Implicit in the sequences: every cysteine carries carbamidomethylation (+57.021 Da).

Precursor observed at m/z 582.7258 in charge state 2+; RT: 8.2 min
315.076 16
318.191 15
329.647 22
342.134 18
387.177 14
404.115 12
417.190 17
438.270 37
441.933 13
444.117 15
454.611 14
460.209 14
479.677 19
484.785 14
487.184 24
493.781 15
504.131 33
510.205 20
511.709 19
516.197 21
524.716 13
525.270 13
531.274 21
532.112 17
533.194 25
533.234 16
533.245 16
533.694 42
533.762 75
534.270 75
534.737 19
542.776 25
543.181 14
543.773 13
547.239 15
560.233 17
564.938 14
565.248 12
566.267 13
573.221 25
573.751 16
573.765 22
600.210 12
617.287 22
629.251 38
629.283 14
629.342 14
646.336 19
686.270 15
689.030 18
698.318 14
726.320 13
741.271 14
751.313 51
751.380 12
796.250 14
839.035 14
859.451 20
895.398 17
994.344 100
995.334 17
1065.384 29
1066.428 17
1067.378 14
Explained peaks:
565.248  y5
751.313  y7 +EG
994.344  y8 +Y[+79.9663]
1065.384  y9 +A
533.194  y9++
543.181  b4
600.210  b5 +G
460.209  y4-H2O
547.239  y5-H2O
Best candidate: VAY[+79.9663]EGSDSEK - 99%
Formula: C45H70N11O23P; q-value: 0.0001; Source protein: Endonuclease III-like protein 1 (NTHL1, P78549)

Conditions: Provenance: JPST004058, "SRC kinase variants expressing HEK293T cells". Derived from Homo sapiens. HEK293T cells expressing GFP-fused SRC kinase domain variants were compared with GFP-only control cells. Phosphopeptides were enriched and analysed by phosphoproteomics to study the effects of the variants. Experimental condition: strain: HEK293T; material: cell lysate; extract: TiO2 phosphopeptide enrichment. The protein sample was treated with trypsin for digestion.